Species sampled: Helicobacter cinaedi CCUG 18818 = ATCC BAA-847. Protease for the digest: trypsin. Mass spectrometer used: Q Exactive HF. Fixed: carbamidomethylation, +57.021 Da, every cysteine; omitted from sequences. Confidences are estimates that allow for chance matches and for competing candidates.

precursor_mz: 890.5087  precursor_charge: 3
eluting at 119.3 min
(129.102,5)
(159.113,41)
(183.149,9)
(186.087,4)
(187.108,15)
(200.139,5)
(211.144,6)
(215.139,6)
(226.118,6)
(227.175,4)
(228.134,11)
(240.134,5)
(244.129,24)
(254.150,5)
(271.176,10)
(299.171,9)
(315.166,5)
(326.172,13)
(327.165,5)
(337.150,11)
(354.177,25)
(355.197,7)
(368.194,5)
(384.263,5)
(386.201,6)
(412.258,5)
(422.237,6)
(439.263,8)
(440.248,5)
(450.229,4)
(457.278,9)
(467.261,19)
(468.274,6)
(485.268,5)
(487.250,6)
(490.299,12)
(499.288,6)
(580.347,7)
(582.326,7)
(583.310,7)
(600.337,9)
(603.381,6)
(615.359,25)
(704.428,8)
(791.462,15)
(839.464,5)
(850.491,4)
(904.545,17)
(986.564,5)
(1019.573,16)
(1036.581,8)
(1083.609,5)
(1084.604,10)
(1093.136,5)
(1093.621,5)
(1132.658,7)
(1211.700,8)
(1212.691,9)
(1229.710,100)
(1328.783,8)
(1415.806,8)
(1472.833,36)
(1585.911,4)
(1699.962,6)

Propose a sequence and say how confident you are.
SVGAGLLTGTINIGSVPLDLSTLTNKK [very high, 99%]

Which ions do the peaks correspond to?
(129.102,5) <y1-H2O>
(159.113,41) <a2>
(183.149,9) <int. PL-CO>
(186.087,4) <int. GAG>
(187.108,15) <b2>
(200.139,5) <int. IN-CO>
(211.144,6) <int. PL>
(215.139,6) <int. LT>
(226.118,6) <b3-H2O>
(227.175,4) <int. LL>
(228.134,11) <int. IN>
(240.134,5) <?>
(244.129,24) <b3>
(254.150,5) <?>
(271.176,10) <?>
(299.171,9) <int. GAGL>
(315.166,5) <b4>
(326.172,13) <int. PLD>
(327.165,5) <?>
(337.150,11) <?>
(354.177,25) <b5-H2O>
(355.197,7) <?>
(368.194,5) <?>
(384.263,5) <?>
(386.201,6) <int. GTIN>
(412.258,5) <?>
(422.237,6) <?>
(439.263,8) <?>
(440.248,5) <?>
(450.229,4) <?>
(457.278,9) <a6>
(467.261,19) <b6-H2O>
(468.274,6) <?>
(485.268,5) <b6>
(487.250,6) <?>
(490.299,12) <y4>
(499.288,6) <?>
(580.347,7) <b7-H2O>
(582.326,7) <?>
(583.310,7) <?>
(600.337,9) <?>
(603.381,6) <y5>
(615.359,25) <y11++>
(704.428,8) <y6>
(791.462,15) <y7>
(839.464,5) <b10-H2O>
(850.491,4) <y16++>
(904.545,17) <y8>
(986.564,5) <?>
(1019.573,16) <y9>
(1036.581,8) <y20++>
(1083.609,5) <?>
(1084.604,10) <b12>
(1093.136,5) <y21++>
(1093.621,5) <?>
(1132.658,7) <y10>
(1211.700,8) <y11-H2O>
(1212.691,9) <y11-NH3>
(1229.710,100) <y11>
(1328.783,8) <y12>
(1415.806,8) <y13>
(1472.833,36) <y14>
(1585.911,4) <y15>
(1699.962,6) <y16>

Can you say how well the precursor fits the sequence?
Theoretical m/z = 890.5076, thus error = +1.2 ppm.

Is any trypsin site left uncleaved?
1, C-terminal to K26.

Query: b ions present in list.
b2, b3, b4, b6 and b12.

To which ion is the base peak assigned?
The peak at m/z 1229.710 comes from y11, that is, the last 11 residues (PLDLSTLTNKK), charge 1+.